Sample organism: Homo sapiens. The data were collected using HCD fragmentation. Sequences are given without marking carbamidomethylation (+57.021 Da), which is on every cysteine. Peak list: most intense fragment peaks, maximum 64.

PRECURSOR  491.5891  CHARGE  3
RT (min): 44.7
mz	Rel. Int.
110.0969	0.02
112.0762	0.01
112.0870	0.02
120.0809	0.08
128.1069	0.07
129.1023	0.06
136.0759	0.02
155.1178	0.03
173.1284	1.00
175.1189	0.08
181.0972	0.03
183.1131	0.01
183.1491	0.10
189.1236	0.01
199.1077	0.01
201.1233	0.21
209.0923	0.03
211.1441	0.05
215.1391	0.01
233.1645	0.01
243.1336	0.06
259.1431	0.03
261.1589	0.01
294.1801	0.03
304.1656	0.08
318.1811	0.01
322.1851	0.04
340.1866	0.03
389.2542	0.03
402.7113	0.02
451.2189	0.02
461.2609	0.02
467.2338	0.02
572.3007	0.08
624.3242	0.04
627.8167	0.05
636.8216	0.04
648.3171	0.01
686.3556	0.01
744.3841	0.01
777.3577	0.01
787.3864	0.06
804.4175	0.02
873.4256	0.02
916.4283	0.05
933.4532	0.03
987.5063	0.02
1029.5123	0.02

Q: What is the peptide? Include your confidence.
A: TVEPLEYYRRF
Estimated confidence: near certain
Close rivals: none

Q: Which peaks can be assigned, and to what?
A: 112.0870 immonium R-NH3, 120.0809 immonium F, 136.0759 immonium Y, 173.1284 a(2), 183.1131 b(2)-H2O, 183.1491 internal PL-CO, 201.1233 b(2), 211.1441 internal PL, 215.1391 internal LE-CO, 243.1336 internal LE, 322.1851 y(2), 340.1866 internal EPL, 402.7113 y(5)(2+), 461.2609 y(3)-NH3, 467.2338 y(6)(2+), 572.3007 y(8)(2+), 624.3242 y(4)-NH3, 627.8167 y(9)-H2O(2+), 636.8216 y(9)(2+), 686.3556 y(10)(2+), 787.3864 y(5)-NH3, 804.4175 y(5), 916.4283 y(6)-NH3, 933.4532 y(6), 1029.5123 y(7)-NH3